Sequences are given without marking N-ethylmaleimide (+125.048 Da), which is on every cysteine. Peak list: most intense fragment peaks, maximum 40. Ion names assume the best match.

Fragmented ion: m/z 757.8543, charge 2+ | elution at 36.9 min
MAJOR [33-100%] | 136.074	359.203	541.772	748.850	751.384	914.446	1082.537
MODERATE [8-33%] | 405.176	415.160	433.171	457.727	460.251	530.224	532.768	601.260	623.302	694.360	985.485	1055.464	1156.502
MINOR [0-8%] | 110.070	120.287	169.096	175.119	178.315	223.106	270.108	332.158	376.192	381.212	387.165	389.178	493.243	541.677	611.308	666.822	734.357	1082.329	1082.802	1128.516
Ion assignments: y10 (1082.537); y10(2+) (541.772); y7 (751.384); immonium Y (136.074); y8 (914.446); y3 (359.203); precursor-H2O(2+) (748.850); y6 (694.360); b4 (433.171); y9 (985.485); b6 (601.260); a4 (405.176); b11 (1156.502); y4 (460.251); b5 (530.224); y8(2+) (457.727); y10-H2O(2+) (532.768); y11(2+) (623.302); b4-H2O (415.160); b10 (1055.464); internal-PA (169.096); y7(2+) (376.192); a11 (1128.516); y9(2+) (493.243); y1 (175.119); internal-PAYG (389.178); b3 (270.108); y7-NH3 (734.357); internal-YPA (332.158); y12(2+) (666.822); immonium H (110.070)
Leading candidate: [Gln->pyro-Glu]-QASYPAYGPHTPSR, 0.99
Monoisotopic mass: 1513.6950 Da | Mass error: -0.6 ppm | Source protein: Uncharacterized protein (FGENESH: predicted gene_7.277, A0A0K3CLE9) | Location: 152-165 | Taxon: Rhodotorula toruloides | Measured neutral mass: 1513.694 Da

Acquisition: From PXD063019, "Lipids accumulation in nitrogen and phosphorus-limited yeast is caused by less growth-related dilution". The study's record names Yarrowia lipolytica and Rhodotorula toruloides. Proteins were cut into peptides with trypsin. Precursors were fragmented using HCD.